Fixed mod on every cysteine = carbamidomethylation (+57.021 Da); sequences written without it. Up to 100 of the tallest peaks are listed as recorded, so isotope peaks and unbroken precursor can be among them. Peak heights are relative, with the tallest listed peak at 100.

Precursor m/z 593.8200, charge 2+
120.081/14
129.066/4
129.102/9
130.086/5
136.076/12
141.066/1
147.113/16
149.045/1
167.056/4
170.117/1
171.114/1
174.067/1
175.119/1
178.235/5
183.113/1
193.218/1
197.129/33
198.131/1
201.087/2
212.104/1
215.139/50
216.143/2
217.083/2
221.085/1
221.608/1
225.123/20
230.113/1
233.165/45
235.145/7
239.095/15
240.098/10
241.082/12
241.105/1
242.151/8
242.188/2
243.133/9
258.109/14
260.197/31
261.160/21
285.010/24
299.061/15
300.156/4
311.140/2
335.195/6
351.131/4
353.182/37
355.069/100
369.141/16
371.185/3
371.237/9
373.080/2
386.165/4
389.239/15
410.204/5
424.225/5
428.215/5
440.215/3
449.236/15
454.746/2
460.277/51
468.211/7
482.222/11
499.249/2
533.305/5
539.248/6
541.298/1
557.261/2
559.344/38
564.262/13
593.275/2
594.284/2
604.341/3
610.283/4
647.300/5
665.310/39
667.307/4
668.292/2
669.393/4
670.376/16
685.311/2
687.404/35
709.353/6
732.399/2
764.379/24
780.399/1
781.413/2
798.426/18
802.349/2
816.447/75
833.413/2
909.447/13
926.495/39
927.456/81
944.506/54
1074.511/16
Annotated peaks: 147.11 is y1 | 260.20 is y2 | 389.24 is y3 | 460.28 is y4 | 559.34 is y5 | 687.40 is y6 | 816.45 is y7 | 944.51 is y8 | 243.13 is b2 | 129.10 is y1-H2O | 130.09 is y1-NH3 | 242.19 is y2-H2O | 669.39 is y6-H2O | 670.38 is y6-NH3 | 926.50 is y8-H2O | 225.12 is b2-H2O | 353.18 is b3-H2O | 482.22 is b4-H2O | 610.28 is b5-H2O | 709.35 is b6-H2O | 215.14 is a2 | 171.11 is internal-VA | 201.09 is internal-AE | 230.11 is internal-QE-CO | 240.10 is internal-QE-H2O | 242.15 is internal-LQ | 258.11 is internal-QE | 300.16 is internal-VAE | 386.17 is internal-QEQ | 428.22 is internal-EQVA | 499.25 is internal-LQEQ | 216.14 is a2 M+1
Peptide: ELQEQVAELK, probability 0.99
Mods: none
Mass error: +1.1 ppm
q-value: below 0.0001
Stretches of unproven order: E1-L2

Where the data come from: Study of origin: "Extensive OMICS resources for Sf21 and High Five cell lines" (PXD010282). Species in the dataset: Spodoptera frugiperda and Trichoplusia ni. Recorded for this sample: strain: High Five; material: cells; extract: tryptic peptides, high pH reversed-phase prefractionated; method: MaxQuant Andromeda peak list, HCD FTMS. Proteins were cut into peptides with trypsin. Note that fragments of known charge are reported as if singly charged.